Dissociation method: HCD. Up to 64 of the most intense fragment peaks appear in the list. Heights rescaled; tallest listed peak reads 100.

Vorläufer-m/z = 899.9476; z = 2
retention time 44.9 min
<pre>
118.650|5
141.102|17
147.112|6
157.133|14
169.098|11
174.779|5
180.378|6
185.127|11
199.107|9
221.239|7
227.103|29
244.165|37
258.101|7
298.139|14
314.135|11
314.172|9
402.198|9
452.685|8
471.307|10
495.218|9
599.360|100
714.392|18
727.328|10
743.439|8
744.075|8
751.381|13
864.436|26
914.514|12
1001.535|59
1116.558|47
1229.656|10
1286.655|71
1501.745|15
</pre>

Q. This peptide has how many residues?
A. A total of 18 residues.

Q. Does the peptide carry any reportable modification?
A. Negative.

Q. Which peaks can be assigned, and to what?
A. y1 = 147.112, y2 = 244.165, y4 = 471.307, y6 = 599.360, y7 = 714.392, y9 = 914.514, y10 = 1001.535, y11 = 1116.558, y12 = 1229.656, y13 = 1286.655, y15 = 1501.745, y15++ = 751.381, y17++ = 864.436, b2 = 169.098, b3 = 298.139, b5-H2O = 495.218, a2 = 141.102, internal PE-CO = 199.107, internal PE = 227.103, internal PES = 314.135

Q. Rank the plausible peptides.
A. APESQGLDSSLDGAARPK
Probability correct: 0.99

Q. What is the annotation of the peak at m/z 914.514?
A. That's y9 at m/z 914.514, in other words the last 9 residues (SLDGAARPK), charge 1+.

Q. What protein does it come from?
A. Transcription factor Sp6 (SP6, Q3SY56), residues 196 to 213.

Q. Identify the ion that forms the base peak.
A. m/z 599.360 is labelled y6, which refers to the last 6 residues (GAARPK), charge 1+.

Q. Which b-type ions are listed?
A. b2 and b3.